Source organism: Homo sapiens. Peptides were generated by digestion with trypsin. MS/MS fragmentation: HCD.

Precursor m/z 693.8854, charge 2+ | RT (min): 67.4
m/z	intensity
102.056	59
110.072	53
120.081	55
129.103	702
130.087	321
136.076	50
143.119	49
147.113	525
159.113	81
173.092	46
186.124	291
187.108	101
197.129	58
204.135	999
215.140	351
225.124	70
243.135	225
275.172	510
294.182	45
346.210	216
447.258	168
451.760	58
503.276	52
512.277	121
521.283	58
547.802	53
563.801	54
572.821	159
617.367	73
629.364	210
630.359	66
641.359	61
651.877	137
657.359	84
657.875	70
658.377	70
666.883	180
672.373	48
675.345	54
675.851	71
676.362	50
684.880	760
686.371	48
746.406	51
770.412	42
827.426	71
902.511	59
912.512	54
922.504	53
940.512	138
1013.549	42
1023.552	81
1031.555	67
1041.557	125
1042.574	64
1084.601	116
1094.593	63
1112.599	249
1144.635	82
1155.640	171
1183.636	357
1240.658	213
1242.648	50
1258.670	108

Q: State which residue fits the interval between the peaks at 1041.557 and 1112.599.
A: The difference is 71.042, which corresponds to alanine (A), residue mass 71.037.

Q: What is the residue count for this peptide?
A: Residues: 13.

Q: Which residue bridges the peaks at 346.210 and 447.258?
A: Difference 101.048, in line with threonine (T) (residue mass 101.048).

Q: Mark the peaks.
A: {"y1 +K": 147.113, "y2 +G": 204.135, "y3 +A": 275.172, "y4 +A": 346.210, "y5 +T": 447.258, "y7 +GL": 617.367, "y8 +E": 746.406, "y9 +R": 902.511, "y9++": 451.760, "y10 +E": 1031.555, "y11 +L": 1144.635, "y11++": 572.821, "y12++ +L": 629.364, "b2 +EL": 243.135, "b5 +LER": 641.359, "b6 +E": 770.412, "b7 +G": 827.426, "b8 +L": 940.512, "b9 +T": 1041.557, "b9++": 521.283, "b10 +A": 1112.599, "b11 +A": 1183.636, "b12 +G": 1240.658, "y1-H2O": 129.103, "y1-NH3": 130.087, "y2-H2O": 186.124, "y2-NH3": 187.108, "y10-H2O": 1013.549, "b2-H2O": 225.124, "b8-H2O": 922.504, "b9-H2O": 1023.552, "b9-H2O++": 512.277, "b10-H2O": 1094.593, "b10-H2O++": 547.802, "a1": 102.056, "a2": 215.140, "a8": 912.512, "a10": 1084.601, "a11": 1155.640, "precursor-H2O++": 684.880, "internal TA": 173.092}

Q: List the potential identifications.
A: ELLEREGLTAAGK
Posterior probability: 99%

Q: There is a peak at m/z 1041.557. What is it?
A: The peak at m/z 1041.557 is b9: the first 9 residues (ELLEREGLT), charge 1+.

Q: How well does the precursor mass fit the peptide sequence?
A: From the calculated m/z, 693.8830, an error of +3.5 ppm follows.